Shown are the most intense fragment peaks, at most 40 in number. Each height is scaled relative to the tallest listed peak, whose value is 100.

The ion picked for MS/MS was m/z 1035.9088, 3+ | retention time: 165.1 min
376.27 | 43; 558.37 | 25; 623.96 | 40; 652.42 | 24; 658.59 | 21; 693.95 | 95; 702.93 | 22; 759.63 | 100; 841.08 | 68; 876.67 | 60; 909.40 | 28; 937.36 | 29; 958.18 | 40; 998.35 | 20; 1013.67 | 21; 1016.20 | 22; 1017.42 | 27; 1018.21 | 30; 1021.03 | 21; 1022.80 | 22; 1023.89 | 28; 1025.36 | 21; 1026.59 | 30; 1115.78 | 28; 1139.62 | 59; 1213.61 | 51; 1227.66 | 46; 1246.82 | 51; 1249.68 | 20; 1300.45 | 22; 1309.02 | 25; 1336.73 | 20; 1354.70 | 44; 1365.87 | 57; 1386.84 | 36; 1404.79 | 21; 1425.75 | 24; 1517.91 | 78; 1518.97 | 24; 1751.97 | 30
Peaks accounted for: 759.63 = b13++, 693.95 = b12-H2O++, 1517.91 = b13, 841.08 = b14++, 876.67 = b15++, 1139.62 = y7, 1365.87 = b23++, 1246.82 = y20++ or b10, 1227.66 = b21++, 1354.70 = y9, 376.27 = y1, 623.96 = b10++, 1386.84 = b12-H2O, 1751.97 = b15, 909.40 = y5, 1309.02 = b22++, 1518.97 = b13 isotope, 652.42 = y3, 1425.75 = y10, 702.93 = b12++, 1300.45 = b22-H2O++, 1404.79 = b12, 1336.73 = y9-H2O, 1249.68 = y8-H2O
Peptide candidates:
1) (tmt)-TVLASVFSVLSAIYASQTEQEYLK(tmt)	0.90
Mods: a TMT 6/10/11-plex tag on the N-terminus and a TMT 6/10/11-plex tag on K24
Molecular formula: C137[13C]8H231N29[15N]2O43
Precursor error: -0.2 ppm
Explained intensity: 70%
Source protein: Protein SAAL1 (SAAL1, Q96ER3)
Residues whose order the peaks leave open: T1-L10, S11-A12, S16-Q17, T18-E19, Q20-E21

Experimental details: The analysed material came from Homo sapiens. Cleavage enzyme: trypsin. Fragmentation by CID; spectra measured on Orbitrap Fusion Lumos. Fragments were measured at unit resolution, so match them within 0.5 m/z.